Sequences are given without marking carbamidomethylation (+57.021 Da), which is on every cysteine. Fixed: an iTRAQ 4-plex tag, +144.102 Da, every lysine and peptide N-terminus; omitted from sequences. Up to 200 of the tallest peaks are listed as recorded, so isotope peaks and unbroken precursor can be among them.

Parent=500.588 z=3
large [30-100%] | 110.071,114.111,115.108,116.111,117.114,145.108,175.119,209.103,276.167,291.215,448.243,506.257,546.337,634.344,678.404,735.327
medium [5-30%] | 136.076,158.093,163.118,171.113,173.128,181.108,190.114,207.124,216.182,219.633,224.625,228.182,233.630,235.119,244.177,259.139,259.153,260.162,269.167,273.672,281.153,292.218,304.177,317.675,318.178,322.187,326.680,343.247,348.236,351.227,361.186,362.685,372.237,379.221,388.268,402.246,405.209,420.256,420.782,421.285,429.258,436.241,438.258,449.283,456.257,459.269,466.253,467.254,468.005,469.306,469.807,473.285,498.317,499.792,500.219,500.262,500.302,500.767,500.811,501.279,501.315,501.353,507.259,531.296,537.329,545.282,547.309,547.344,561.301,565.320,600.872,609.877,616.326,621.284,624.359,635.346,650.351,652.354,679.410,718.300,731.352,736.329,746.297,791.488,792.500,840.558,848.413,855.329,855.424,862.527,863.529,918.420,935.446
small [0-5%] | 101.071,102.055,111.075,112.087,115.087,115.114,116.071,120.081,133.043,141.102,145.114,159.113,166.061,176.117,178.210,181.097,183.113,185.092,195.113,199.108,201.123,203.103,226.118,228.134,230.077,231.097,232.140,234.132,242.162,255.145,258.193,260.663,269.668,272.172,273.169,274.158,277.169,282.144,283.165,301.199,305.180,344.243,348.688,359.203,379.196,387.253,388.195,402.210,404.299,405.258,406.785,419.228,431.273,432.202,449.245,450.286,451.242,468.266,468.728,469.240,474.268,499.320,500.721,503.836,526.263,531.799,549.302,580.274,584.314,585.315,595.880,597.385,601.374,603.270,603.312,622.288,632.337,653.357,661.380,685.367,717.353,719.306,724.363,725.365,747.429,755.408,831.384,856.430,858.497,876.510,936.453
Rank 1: PHSVSLNDTETR
Confidence: 99%
Mods: only the fixed ones | Formula: C59[13C]3H102N19[15N]O23 | Calculated mass: 1498.7498 Da | Matched intensity: 53% | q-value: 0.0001 | Protein: Vesicle-associated membrane protein-associated protein A (Vapa, Q9WV55) | Location: 162-173 | Species: Mus musculus | Observed mass: 1498.742 Da | Order not fixed by the main ion series: none
Matched peaks: 175.119 [y(1)], 276.167 [y(2)], 405.209 [y(3)], 506.257 [y(4)], 621.284 [y(5)], 735.327 [y(6)], 848.413 [y(7)], 935.446 [y(8)], 242.162 [b(1)], 379.221 [b(2)], 190.114 [b(2)++], 466.253 [b(3)], 233.630 [b(3)++], 565.320 [b(4)], 283.165 [b(4)++], 652.354 [b(5)], 326.680 [b(5)++], 158.093 [y(1)-NH3], 259.139 [y(2)-NH3], 603.270 [y(5)-H2O], 718.300 [y(6)-NH3], 831.384 [y(7)-NH3], 918.420 [y(8)-NH3], 181.108 [b(2)-H2O++], 448.243 [b(3)-H2O], 224.625 [b(3)-H2O++], 547.309 [b(4)-H2O], 274.158 [b(4)-H2O++], 634.344 [b(5)-H2O], 317.675 [b(5)-H2O++], 747.429 [b(6)-H2O], 351.227 [a(2)], 438.258 [a(3)], 537.329 [a(4)], 624.359 [a(5)], 173.128 [internal-SL-CO], 183.113 [internal-SL-H2O], 201.123 [internal-SL], 203.103 [internal-TE-CO], 228.134 [internal-LN], 230.077 [internal-ND], 231.097 [internal-TE], 102.055 [Imm-E], 110.071 [Imm-H], 112.087 [Imm-R-NH3], 145.108 [intact tag], 114.111 [reporter], 115.108 [reporter], 115.114 [reporter], 116.111 [reporter], 117.114 [reporter], 111.075 [Imm-H iso1], 234.132 [b(3)++ iso1], 277.169 [y(2) iso1], 318.178 [b(5)-H2O++ iso1], 449.245 [b(3)-H2O iso1], 467.254 [b(3) iso1], 507.259 [y(4) iso1], 622.288 [y(5) iso1], 635.346 [b(5)-H2O iso1], 653.357 [b(5) iso1], 719.306 [y(6)-NH3 iso1], 736.329 [y(6) iso1], 936.453 [y(8) iso1]

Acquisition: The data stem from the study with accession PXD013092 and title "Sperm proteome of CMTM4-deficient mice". Organism of origin: Mus musculus. Proteins were digested with trypsin. The mass spectrometer used for acquisition was Q Exactive.